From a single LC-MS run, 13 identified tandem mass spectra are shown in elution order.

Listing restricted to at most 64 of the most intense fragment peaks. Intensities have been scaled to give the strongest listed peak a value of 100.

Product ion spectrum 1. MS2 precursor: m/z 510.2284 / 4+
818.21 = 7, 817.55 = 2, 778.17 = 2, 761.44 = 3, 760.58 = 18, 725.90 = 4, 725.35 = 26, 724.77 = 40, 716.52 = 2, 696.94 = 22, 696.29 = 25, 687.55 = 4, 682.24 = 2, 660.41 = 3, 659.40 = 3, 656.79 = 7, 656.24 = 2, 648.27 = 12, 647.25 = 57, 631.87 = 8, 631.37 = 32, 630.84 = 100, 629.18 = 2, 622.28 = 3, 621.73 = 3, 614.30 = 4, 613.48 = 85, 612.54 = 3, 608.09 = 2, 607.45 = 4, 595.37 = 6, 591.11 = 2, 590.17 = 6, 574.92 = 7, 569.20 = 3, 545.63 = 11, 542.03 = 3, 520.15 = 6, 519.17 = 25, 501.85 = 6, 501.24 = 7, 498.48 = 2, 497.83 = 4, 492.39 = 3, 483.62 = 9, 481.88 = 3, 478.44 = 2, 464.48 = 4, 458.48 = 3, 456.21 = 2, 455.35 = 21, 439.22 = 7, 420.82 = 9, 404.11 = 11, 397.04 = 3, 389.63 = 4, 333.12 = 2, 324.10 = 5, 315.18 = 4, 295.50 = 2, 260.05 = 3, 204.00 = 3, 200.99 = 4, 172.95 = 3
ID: ATGHDIEWM(+15.99)EVYAGESAR (very high)
Modifications: oxidation on M9 | Explained intensity: 14% | Protein match: isocitrate dehydrogenase (NADP(+)) (icd, Q9HNZ7) | Termini: one end was not made by the enzyme
Peaks accounted for:
b12^2+: 724.77
y5: 519.17
b13^2+: 760.58
y5 isotope: 520.15
b6: 595.37
y3: 333.12

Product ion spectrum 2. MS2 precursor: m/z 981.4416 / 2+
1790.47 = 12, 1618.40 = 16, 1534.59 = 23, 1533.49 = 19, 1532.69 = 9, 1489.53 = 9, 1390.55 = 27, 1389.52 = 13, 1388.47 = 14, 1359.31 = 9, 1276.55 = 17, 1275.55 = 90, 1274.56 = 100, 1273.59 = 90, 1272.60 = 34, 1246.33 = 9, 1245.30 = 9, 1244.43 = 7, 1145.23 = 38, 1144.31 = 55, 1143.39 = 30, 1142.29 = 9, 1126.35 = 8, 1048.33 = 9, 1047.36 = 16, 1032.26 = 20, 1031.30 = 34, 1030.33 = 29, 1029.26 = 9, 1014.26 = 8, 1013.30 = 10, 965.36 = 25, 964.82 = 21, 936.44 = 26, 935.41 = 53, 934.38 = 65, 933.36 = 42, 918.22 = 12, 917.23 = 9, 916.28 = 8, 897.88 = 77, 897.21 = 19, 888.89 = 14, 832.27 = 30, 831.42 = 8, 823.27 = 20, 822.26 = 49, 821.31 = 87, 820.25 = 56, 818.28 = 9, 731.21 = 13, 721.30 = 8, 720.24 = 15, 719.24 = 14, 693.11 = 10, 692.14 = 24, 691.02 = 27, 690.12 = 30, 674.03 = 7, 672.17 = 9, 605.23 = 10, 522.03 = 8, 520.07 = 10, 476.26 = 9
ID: AVMEGSDPEIITNEEGDR (high)
Modifications: none | Explained intensity: 14% | Protein match: Chaperone protein DnaK (dnaK, Q9HRY2) | Termini: one end was not made by the enzyme
Peaks accounted for:
y7: 820.25
y8: 933.36
y11: 1272.60
b7: 690.12
y6: 719.24
y5: 605.23
y4: 476.26
b10: 1029.26
b7-H2O: 672.17
b11: 1142.29
b9: 916.28

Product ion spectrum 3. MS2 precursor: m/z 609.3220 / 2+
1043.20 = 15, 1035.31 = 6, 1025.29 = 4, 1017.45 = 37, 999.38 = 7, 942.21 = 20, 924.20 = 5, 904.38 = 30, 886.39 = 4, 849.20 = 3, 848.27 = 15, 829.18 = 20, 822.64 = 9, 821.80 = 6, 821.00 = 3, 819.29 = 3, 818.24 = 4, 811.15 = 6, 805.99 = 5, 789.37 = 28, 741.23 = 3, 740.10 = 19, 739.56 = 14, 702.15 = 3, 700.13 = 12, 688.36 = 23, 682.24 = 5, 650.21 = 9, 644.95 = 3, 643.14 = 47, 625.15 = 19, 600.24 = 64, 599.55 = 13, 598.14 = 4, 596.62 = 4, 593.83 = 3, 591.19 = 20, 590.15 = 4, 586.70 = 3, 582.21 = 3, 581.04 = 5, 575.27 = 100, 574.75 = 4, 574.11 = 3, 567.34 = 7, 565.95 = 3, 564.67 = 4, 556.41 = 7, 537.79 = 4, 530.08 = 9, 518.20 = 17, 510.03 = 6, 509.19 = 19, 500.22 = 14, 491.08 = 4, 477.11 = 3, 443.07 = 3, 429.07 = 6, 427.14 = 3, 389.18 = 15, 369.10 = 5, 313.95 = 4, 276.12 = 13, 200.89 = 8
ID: VLDVDTGEITR (high)
Modifications: none | Explained intensity: 49% | Protein match: Peptidase S9 family protein (VNG_0409C, Q9HS46) | Termini: one end was not made by the enzyme
Peaks accounted for:
y5: 575.27
parent-H2O^2+: 600.24
b6: 643.14
b9: 942.21
b8: 829.18
b6-H2O: 625.15
y4: 518.20
b10: 1043.20
y3: 389.18
y4-H2O: 500.22
y2: 276.12
b7: 700.13
b8-H2O: 811.15
b7-H2O: 682.24
b9-H2O: 924.20
b10-H2O: 1025.29
b4: 427.14

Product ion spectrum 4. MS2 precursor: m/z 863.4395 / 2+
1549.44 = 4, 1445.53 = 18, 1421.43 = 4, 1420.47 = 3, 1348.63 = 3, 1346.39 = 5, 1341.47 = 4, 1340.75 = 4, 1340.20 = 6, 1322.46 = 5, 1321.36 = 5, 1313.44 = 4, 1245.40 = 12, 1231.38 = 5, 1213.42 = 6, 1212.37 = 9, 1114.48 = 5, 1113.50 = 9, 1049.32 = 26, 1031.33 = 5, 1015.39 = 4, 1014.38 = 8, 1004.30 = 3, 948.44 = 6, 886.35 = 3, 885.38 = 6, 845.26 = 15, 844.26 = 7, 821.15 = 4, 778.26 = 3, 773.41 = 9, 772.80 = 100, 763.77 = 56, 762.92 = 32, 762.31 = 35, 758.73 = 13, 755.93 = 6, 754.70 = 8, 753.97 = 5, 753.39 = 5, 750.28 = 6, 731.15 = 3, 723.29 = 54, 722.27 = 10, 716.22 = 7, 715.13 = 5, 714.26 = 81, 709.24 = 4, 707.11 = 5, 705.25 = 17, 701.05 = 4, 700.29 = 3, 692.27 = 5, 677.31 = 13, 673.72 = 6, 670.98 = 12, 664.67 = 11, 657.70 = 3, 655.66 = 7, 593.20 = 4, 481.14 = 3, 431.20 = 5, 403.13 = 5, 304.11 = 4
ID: LLADGHDPETPVTVVY (very high)
Modifications: none | Explained intensity: 45% | Protein match: Cobalamin biosynthesis (cbiF, Q9HPN2) | Termini: one end was not made by the enzyme
Peaks accounted for:
b15^2+: 772.80
b15-H2O^2+: 763.77
b14^2+: 723.29
b10: 1049.32
b14: 1445.53
y6: 677.31
b12: 1245.40
b13-H2O^2+: 664.67
b7: 722.27
b9: 948.44
y14^2+: 750.28
b13: 1346.39
b10-H2O: 1031.33
y12: 1313.44
y7: 778.26
y4: 481.14
y9: 1004.30

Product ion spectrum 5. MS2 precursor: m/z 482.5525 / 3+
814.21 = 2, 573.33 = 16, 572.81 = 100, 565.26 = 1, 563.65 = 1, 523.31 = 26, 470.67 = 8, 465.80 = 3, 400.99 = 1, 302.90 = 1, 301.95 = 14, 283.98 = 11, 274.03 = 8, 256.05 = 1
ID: DWVDDHLDQFR (high)
Modifications: none | Explained intensity: 84% | Termini: one end was not made by the enzyme
Peaks accounted for:
y9^2+: 572.81
y8^2+: 523.31
b2: 301.95
b2-H2O: 283.98
a2: 274.03
y7^2+: 465.80

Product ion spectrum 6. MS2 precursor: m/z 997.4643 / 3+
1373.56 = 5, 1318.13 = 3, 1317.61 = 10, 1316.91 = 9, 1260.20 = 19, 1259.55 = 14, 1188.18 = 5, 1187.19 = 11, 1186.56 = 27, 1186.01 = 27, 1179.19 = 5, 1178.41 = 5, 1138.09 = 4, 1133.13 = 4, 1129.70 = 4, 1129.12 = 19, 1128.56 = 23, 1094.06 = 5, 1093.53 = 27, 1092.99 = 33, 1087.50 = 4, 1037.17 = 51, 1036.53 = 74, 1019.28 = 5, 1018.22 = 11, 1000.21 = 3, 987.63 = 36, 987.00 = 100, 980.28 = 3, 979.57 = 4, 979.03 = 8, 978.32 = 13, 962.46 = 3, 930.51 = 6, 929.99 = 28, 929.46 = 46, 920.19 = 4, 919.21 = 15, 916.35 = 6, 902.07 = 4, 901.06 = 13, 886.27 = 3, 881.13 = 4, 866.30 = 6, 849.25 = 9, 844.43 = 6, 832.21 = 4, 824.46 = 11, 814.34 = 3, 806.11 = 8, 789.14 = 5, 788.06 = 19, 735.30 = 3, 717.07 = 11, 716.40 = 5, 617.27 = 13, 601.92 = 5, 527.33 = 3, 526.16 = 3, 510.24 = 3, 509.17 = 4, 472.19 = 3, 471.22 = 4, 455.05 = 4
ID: EDLDFDALVDPLSQTEDKDQVGAENAR (very high)
Modifications: none | Explained intensity: 55% | Protein match: SufB domain protein (sufB2, Q9HRV5) | Termini: one end was not made by the enzyme
Peaks accounted for:
y18^2+: 987.00
y19^2+: 1036.53
y17^2+: 929.46
y20^2+: 1092.99
y22^2+: 1186.56
y21^2+: 1128.56
b7-H2O: 788.06
b8: 919.21
y23^2+: 1259.55
y18-NH3^2+ or y18-H2O^2+: 978.32
y6: 617.27
b6-H2O or y13^2+: 717.07
y15^2+: 824.46
b9: 1018.22
y24^2+: 1317.61
b7: 806.11
y8: 844.43
b9 isotope: 1019.28
b7-H2O isotope: 789.14
b8 isotope: 920.19
b4-H2O: 455.05
b20^2+: 1138.09
y10: 1087.50
b6: 735.30

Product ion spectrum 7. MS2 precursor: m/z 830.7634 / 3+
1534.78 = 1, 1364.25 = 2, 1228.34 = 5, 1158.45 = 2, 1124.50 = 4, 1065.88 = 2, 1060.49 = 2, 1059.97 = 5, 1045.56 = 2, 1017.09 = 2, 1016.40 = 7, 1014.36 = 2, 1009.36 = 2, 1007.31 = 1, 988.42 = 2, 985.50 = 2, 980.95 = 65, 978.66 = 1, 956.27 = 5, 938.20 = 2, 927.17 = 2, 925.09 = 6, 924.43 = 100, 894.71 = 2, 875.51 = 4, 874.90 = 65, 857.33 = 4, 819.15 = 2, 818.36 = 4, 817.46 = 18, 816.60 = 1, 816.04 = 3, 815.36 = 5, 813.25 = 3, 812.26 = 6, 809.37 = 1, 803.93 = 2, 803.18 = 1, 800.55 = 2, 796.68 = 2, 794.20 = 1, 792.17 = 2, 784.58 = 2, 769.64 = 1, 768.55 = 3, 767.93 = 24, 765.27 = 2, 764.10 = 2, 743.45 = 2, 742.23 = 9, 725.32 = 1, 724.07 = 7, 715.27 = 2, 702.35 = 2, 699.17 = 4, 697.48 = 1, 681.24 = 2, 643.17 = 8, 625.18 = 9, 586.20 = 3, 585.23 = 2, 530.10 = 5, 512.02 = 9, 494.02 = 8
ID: EIESAIVDVPGVAEAAVVGGDHDLK (high)
Modifications: none | Explained intensity: 75% | Protein match: Acetate--CoA ligase (acs2, Q9HQU8) | Termini: one end was not made by the enzyme
Peaks accounted for:
y19^2+: 924.43
y18^2+: 874.90
y20^2+: 980.95
y16^2+: 767.93
y17^2+: 817.46
b6-H2O: 625.18
b7: 742.23
y4 or b5-H2O: 512.02
b6: 643.17
y21^2+: 1016.40
b5: 530.10
y22^2+: 1059.97
b9: 956.27
y23^2+: 1124.50
b18^2+: 875.51
b8: 857.33

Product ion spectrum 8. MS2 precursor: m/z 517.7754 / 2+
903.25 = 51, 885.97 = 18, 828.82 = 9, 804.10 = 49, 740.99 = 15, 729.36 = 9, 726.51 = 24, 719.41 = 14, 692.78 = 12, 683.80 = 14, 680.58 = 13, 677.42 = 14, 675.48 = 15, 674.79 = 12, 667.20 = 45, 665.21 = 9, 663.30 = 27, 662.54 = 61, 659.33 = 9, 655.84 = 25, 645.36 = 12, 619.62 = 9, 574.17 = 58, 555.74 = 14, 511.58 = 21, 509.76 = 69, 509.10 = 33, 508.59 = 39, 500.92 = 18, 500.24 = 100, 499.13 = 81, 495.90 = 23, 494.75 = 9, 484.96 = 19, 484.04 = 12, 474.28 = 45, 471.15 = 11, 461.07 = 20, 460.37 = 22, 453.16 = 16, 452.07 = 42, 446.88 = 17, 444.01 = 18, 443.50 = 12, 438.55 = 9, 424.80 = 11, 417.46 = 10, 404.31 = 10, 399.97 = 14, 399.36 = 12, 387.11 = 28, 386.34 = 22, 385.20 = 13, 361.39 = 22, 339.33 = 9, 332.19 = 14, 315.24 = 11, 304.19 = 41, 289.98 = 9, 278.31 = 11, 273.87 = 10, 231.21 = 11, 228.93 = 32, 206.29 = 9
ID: LMDTITEVL (high)
Modifications: none | Explained intensity: 15% | Protein match: Threonine--tRNA ligase (thrS, Q9HP27) | Termini: one end was not made by the enzyme
Peaks accounted for:
y5: 574.17
b8: 903.25
b7: 804.10
parent-H2O^2+: 508.59
y4 or b4: 461.07

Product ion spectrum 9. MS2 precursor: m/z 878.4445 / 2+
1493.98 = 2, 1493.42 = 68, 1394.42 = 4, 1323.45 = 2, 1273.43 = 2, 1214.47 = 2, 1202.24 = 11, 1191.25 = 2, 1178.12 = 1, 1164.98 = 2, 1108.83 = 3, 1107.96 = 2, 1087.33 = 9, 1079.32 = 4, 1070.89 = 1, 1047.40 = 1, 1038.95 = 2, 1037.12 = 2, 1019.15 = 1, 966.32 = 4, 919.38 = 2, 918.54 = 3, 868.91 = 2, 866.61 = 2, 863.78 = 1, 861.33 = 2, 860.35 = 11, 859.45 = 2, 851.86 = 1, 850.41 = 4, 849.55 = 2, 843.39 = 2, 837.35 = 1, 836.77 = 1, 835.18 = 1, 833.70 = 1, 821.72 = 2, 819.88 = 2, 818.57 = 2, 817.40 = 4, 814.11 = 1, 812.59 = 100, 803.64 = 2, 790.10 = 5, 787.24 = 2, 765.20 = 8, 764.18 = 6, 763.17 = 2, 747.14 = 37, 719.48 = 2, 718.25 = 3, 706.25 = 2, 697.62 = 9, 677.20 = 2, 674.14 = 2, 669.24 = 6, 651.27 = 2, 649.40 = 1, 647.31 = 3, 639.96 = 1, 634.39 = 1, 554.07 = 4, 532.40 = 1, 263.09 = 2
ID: LVGGGVADPAEIDEAVML (high)
Modifications: none | Explained intensity: 32% | Protein match: enoyl-CoA hydratase (hbd2, Q9HQ61) | Termini: one end was not made by the enzyme
Peaks accounted for:
b16: 1493.42
y11: 1202.24
y10: 1087.33
b8: 669.24
y7: 790.10
b12: 1079.32
b11: 966.32
b7: 554.07
b15: 1394.42
y12: 1273.43
y6: 677.20
b14: 1323.45

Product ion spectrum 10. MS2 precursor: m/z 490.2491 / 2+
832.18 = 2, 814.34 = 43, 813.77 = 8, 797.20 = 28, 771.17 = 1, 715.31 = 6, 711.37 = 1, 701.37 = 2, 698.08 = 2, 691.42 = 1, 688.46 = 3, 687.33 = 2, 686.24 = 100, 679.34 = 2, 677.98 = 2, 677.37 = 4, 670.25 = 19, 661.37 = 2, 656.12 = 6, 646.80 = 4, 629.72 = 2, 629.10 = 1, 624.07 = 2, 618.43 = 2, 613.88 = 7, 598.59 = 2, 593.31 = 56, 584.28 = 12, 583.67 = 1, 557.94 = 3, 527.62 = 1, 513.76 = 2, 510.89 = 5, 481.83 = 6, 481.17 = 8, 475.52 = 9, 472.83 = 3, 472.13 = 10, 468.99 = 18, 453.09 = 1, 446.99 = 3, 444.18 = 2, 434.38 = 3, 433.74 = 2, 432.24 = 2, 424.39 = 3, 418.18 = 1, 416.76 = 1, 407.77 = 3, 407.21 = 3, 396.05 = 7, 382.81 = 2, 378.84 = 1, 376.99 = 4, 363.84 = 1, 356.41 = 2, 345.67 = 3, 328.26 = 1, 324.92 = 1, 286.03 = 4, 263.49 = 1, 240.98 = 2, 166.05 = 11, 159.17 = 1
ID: VANALDMVF (very high)
Modifications: none | Explained intensity: 25% | Protein match: Succinate--CoA ligase [ADP-forming] subunit beta (sucC, Q9HPP1) | Termini: one end was not made by the enzyme
Peaks accounted for:
b8: 814.34
b8-NH3: 797.20
b6: 584.28
y1: 166.05
parent-H2O^2+: 481.17
y3: 396.05
b7: 715.31

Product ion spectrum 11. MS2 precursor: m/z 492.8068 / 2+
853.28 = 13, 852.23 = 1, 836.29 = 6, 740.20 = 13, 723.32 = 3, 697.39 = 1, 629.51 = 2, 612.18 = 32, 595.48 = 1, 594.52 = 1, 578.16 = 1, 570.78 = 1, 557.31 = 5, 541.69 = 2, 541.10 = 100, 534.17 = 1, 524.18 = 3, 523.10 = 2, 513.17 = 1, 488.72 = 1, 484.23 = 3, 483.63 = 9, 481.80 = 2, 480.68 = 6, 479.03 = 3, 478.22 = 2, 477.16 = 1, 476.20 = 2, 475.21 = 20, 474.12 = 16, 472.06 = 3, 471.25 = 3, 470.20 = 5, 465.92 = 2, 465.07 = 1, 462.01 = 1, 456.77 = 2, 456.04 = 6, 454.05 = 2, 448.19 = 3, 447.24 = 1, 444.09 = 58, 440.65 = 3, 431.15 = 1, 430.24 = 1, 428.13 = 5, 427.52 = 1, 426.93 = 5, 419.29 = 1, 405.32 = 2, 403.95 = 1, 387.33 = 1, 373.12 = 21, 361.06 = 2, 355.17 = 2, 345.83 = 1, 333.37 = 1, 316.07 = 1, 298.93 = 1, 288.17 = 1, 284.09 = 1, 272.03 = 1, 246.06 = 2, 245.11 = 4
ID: LSNLIAQLL (very high)
Modifications: none | Explained intensity: 69% | Protein match: Flavin-dependent thymidylate synthase (thyX, Q9HQ52) | Termini: one end was not made by the enzyme
Peaks accounted for:
b5: 541.10
y4: 444.09
b6: 612.18
y3: 373.12
b8: 853.28
b7: 740.20
parent-H2O^2+: 483.63
b8-NH3: 836.29
b4: 428.13
y5: 557.31
y2: 245.11
b7-NH3: 723.32
b5-NH3: 524.18
y3-H2O: 355.17
b5-H2O: 523.10

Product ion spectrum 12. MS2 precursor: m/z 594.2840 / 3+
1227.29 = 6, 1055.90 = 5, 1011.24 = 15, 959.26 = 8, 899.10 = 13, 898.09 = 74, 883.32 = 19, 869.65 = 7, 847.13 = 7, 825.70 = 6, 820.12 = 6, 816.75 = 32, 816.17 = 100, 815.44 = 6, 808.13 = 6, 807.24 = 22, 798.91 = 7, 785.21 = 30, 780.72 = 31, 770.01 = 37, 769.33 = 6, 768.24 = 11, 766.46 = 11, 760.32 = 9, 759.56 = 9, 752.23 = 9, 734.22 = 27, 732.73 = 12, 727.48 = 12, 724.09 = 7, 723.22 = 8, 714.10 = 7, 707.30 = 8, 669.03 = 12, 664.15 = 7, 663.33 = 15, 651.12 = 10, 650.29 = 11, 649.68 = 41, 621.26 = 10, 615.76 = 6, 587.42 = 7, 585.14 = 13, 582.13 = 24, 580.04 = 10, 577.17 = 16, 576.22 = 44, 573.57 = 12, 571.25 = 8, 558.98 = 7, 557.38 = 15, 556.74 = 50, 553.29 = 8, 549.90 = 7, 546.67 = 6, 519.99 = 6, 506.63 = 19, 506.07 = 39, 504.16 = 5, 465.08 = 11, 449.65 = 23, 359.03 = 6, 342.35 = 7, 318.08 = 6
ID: VNEELEAIITDAFDAM (high)
Modifications: none | Explained intensity: 56% | Protein match: NADP-specific glutamate dehydrogenase A1 (gdhA1, Q9HRM7) | Termini: one end was not made by the enzyme
Peaks accounted for:
b15^2+: 816.17
b8: 898.09
b10^2+: 556.74
b12^2+: 649.68
b9^2+: 506.07
y7: 770.01
b14^2+: 780.72
b7: 785.21
b8^2+: 449.65
b15-H2O^2+: 807.24
y8: 883.32
b9: 1011.24
b5: 585.14
b8 isotope: 899.10
y6: 669.03
y4-H2O: 465.08
b7-NH3: 768.24
y7-H2O: 752.23
b13^2+: 723.22
b6: 714.10
b11: 1227.29
b7-NH3 isotope: 769.33

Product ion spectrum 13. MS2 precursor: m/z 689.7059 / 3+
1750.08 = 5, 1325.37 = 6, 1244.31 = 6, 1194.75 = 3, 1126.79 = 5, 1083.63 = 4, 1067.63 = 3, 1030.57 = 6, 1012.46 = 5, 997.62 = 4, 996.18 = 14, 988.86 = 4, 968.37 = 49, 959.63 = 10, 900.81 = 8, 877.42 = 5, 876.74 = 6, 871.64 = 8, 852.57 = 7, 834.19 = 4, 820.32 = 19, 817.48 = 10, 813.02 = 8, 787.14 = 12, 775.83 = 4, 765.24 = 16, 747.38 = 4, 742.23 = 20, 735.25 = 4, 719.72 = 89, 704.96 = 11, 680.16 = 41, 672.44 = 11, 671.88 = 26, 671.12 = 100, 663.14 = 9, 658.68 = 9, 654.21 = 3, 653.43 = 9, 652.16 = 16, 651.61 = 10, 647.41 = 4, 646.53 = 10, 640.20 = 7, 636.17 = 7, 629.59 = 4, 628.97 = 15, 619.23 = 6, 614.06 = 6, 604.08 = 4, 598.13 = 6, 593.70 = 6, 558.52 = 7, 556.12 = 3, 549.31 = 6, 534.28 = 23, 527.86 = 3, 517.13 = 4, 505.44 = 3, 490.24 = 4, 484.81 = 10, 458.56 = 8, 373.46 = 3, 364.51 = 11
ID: LAALAGTVDALAEELPVDWL (high)
Modifications: none | Explained intensity: 31% | Protein match: GAF domain protein (VNG_0750C, Q9HRD3) | Termini: one end was not made by the enzyme
Peaks accounted for:
b15^2+: 719.72
b19^2+: 968.37
b12^2+: 534.28
y6: 742.23
y5: 628.97
b11: 996.18
b14^2+: 663.14
b14: 1325.37
b7: 598.13

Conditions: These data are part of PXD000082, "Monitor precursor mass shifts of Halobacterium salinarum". Organisms in this study: Halobacterium salinarum and Homo sapiens. Conditions of this sample: strain: NRC-1; material: gas vesicle-depleted cell lysate; medium: complex Halobacterium medium with trace metals (CM+). The digestion used trypsin. For these measurements the instrument was LTQ Orbitrap and fragmentation was done by CID. MS2 resolution: low (0.5 m/z tolerance).